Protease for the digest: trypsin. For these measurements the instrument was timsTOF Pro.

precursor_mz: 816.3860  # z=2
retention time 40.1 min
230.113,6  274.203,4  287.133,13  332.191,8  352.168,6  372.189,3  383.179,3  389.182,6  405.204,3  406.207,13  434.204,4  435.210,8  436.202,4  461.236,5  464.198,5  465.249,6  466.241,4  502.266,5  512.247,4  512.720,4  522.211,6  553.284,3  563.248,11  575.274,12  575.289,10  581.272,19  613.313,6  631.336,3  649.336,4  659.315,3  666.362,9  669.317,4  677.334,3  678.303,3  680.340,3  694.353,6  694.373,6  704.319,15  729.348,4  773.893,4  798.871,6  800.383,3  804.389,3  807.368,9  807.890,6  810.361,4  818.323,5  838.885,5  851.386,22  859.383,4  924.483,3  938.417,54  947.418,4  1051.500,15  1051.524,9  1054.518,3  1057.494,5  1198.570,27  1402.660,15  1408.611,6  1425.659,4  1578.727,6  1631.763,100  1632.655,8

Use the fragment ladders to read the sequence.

The precursor has m/z 816.3860 and charge 2+, which gives a neutral mass of 1630.757 Da.

In the y series, reading runs from the C-terminus and begins at water plus a proton (19.018):
y(n) 332.191: +313.173 = an unassigned stretch
y(n) 461.236: +129.045 = E
y(n) 575.274: +114.038 = a gap consistent with N, or G + G
y(n) 704.319: +129.045 = E
y(n) 851.386: +147.067 = F
y(n) 938.417: +87.031 = S
y(n) 1051.500: +113.083 = L/I
y(n) 1198.570: +147.070 = F
y(n) 1402.660: +204.090 = a gap consistent with F + G
Last y ion to whole peptide (MH+): 229.10 = a gap consistent with Q + T

We read the b series from the N-terminus, starting from a proton (1.007):
b2 230.113: +229.106 = a gap consistent with Q + T
b3 287.133: +57.020 = G
b4 434.204: +147.071 = F
b5 581.272: +147.068 = F
b6 694.353: +113.081 = L/I
b(n) 1057.494: +363.141 = an unassigned stretch

So far the sequence reads [229.106]GFFLSFE[114.038]E[313.173], with masses in place of the unread parts. I and L are not distinguished.

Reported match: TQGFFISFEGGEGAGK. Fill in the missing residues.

229.106: TQ, 229.106 by calculation
114.038: GG, 114.043 by calculation
313.173: GAGK, 313.175 by calculation
Total: 1630.763 Da calculated, 1630.757 Da from the precursor.

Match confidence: confident
Fragment annotation:
- b2+, 230.113
- b3+, 287.133
- y4+, 332.191
- a4+, 406.207
- b4+, 434.204
- y5+, 461.236
- internal GFFI, 465.249
- y7+, 575.274
- b5+, 581.272
- a6+, 666.362
- b6-NH3+, 677.334
- b6+, 694.353
- y8+, 704.319
- y9+, 851.386
- y10+, 938.417
- y11+, 1051.500
- b9+, 1057.494
- y12+, 1198.570
- y14+, 1402.660
- precursor+, 1631.763